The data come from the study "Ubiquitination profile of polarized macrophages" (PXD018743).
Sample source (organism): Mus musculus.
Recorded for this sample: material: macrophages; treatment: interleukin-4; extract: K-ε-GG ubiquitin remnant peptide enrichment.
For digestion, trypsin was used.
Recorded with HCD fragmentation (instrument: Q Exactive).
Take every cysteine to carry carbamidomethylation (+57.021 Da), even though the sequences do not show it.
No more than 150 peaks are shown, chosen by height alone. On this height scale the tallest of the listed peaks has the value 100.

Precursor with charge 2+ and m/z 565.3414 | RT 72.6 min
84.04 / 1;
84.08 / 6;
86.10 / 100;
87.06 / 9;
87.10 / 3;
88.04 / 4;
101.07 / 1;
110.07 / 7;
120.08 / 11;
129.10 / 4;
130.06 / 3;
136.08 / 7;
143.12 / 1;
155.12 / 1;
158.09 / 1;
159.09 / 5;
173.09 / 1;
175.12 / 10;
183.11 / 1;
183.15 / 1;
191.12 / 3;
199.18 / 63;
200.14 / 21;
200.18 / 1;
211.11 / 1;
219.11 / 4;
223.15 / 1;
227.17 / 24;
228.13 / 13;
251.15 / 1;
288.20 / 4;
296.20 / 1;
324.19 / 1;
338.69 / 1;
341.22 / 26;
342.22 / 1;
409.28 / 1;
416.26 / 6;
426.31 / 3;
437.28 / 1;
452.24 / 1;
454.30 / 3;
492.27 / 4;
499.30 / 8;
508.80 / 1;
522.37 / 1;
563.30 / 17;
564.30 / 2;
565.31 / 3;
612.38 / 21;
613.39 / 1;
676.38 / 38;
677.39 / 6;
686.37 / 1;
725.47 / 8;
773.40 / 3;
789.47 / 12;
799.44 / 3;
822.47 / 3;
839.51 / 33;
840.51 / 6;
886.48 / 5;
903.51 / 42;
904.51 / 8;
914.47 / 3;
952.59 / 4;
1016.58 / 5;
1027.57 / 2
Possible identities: {"LLNILM(ox)QLR": 0.99}
Monoisotopic mass: 1128.6689 Da; Precursor error: -0.6 ppm; Matched intensity: 85%; Bond coverage: 8 of 8; Observed mass: 1128.668 Da; Order taken from the database: none
Fragment annotation: imm L/I at 86.10; a2 at 199.18; y7 at 903.51; y5 at 676.38; y7-CH4SO at 839.51; b3 at 341.22; b2 at 227.17; internal LN-CO at 200.14; y5-CH4SO at 612.38; y4 at 563.30; internal LN at 228.13; y6 at 789.47; y1 at 175.12; imm N at 87.06; y6-CH4SO at 725.47; y7 13C at 904.51; y4-CH4SO at 499.30; y3 at 416.26; y7-CH4SO 13C at 840.51; y5 13C at 677.39; y7-NH3 at 886.48; y8 at 1016.58; y8-CH4SO at 952.59; y2 at 288.20; a4 at 426.31; b4 at 454.30; imm L/I 13C at 87.10; b3-NH3 at 324.19; imm Q at 101.07; imm Q-NH3 at 84.04; a2 13C at 200.18; y5 2+ at 338.69; y5-CH4SO 13C at 613.39; y8 2+ at 508.80; b3 13C at 342.22; y1-NH3 at 158.09; b4-NH3 at 437.28